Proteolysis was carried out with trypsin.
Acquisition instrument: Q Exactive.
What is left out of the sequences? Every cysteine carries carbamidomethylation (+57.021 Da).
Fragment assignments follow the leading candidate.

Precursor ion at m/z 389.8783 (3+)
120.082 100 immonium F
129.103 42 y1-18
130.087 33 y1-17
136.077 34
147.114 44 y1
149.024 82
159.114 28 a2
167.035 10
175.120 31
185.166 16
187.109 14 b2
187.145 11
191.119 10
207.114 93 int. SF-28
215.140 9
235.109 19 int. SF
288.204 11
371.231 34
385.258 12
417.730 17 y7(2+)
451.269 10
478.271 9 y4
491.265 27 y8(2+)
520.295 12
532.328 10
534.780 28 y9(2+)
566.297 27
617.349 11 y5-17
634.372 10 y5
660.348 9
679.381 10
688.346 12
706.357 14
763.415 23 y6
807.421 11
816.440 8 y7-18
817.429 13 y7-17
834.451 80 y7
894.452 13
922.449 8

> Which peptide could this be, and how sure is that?
VSFAERPSFK
ID confidence: near certain